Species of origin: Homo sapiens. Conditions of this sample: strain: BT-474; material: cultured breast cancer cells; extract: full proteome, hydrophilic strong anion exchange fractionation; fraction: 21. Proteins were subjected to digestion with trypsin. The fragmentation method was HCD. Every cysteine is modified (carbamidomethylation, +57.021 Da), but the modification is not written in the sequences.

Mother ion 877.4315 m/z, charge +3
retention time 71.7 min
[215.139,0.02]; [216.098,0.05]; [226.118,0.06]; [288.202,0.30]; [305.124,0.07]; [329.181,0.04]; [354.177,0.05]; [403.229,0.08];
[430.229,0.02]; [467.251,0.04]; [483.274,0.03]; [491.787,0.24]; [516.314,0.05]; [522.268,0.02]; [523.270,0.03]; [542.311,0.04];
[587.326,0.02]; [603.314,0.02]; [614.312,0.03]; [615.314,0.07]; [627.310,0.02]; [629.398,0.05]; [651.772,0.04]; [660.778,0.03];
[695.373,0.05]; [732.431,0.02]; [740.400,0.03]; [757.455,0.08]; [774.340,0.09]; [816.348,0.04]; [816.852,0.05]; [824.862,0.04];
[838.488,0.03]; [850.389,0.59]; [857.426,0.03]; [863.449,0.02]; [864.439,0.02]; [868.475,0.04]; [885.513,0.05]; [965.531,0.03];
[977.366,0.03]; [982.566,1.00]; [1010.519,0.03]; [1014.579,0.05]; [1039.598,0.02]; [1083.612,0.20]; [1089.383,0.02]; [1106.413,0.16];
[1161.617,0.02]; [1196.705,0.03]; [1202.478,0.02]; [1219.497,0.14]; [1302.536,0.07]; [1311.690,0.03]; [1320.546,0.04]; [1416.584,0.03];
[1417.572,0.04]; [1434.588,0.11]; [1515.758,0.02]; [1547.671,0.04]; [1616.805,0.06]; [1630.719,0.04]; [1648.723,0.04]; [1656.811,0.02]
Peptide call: [Carbamyl]-NFYNEHEEITNLTPQQLIDLR 99%
Modifications: carbamylation on the N-terminus
Elemental formula: C115H176N32O39
Theoretical neutral mass: 2629.2772 Da
Precursor mass error: -1.7 ppm
Bond coverage: 14 of 20
Source protein: ATP-dependent RNA helicase DDX42 (DDX42, Q86XP3)
Position in protein: 216-236
Protein's organism: Homo sapiens
Observed mass: 2629.273 Da
Fragment annotation:
288.202 → y2
403.229 → y3
516.314 → y4
629.398 → y5
757.455 → y6
885.513 → y7
982.566 → y8
491.787 → y8²⁺
1083.612 → y9
542.311 → y9²⁺
1196.705 → y10
305.124 → b2
977.366 → b7
1106.413 → b8
1219.497 → b9
1320.546 → b10
660.778 → b10²⁺
1434.588 → b11
1547.671 → b12
774.340 → b12²⁺
1648.723 → b13
824.862 → b13²⁺
965.531 → y8-NH3
483.274 → y8-NH3²⁺
1089.383 → b8-NH3
1202.478 → b9-NH3
1302.536 → b10-H2O
651.772 → b10-H2O²⁺
1416.584 → b11-H2O
1417.572 → b11-NH3
1630.719 → b13-H2O
816.348 → b13-NH3²⁺
215.139 → int. IT
216.098 → int. TN
226.118 → int. PQ
329.181 → int. ITN
354.177 → int. PQQ
430.229 → int. TNLT
695.373 → int. PQQLID
816.852 → b13-NH3²⁺ iso1